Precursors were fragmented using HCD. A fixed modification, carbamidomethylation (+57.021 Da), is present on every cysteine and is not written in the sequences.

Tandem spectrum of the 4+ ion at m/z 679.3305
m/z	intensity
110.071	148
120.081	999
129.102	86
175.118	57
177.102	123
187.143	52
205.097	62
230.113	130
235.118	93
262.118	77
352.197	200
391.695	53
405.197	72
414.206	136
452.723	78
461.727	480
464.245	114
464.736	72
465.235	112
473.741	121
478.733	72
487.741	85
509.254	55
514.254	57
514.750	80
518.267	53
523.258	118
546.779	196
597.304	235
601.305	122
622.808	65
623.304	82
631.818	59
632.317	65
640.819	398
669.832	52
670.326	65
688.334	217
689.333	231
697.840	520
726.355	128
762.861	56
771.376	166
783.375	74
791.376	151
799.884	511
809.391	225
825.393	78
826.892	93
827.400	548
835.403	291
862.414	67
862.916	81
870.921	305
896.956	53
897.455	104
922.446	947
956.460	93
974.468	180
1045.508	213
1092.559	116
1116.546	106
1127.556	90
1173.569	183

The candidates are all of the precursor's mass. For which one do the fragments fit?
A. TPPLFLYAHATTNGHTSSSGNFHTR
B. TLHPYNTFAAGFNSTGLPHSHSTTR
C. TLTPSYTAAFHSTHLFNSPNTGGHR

Pick B, TLHPYNTFAAGFNSTGLPHSHSTTR.

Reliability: 99%
Annotation: 175.118 (y1); 464.245 (y4); 601.305 (y5); 688.334 (y6); 825.393 (y7); 922.446 (y8); 461.727 (y8²⁺); 518.267 (y9²⁺); 1092.559 (y10); 546.779 (y10²⁺); 597.304 (y11²⁺); 640.819 (y12²⁺); 697.840 (y13²⁺); 771.376 (y14²⁺); 799.884 (y15²⁺); 835.403 (y16²⁺); 870.921 (y17²⁺); 352.197 (b3); 726.355 (b6); 827.400 (b7); 414.206 (b7²⁺); 974.468 (b8); 487.741 (b8²⁺); 1045.508 (b9); 523.258 (b9²⁺); 1116.546 (b10); 1173.569 (b11); 670.326 (y6-H2O); 452.723 (y8-H2O²⁺); 631.818 (y12-H2O²⁺); 689.333 (y13-NH3²⁺); 762.861 (y14-NH3²⁺); 791.376 (y15-NH3²⁺); 826.892 (y16-NH3²⁺); 862.414 (y17-NH3²⁺); 809.391 (b7-H2O); 405.197 (b7-H2O²⁺); 956.460 (b8-H2O); 478.733 (b8-H2O²⁺); 514.254 (b9-H2O²⁺); 187.143 (a2); 177.102 (internal-GF-CO); 205.097 (internal-GF); 235.118 (internal-HP); 262.118 (internal-FN); 110.071 (imm. H); 120.081 (imm. F); 632.317 (y12-H2O²⁺+i); 862.916 (y17-NH3²⁺+i)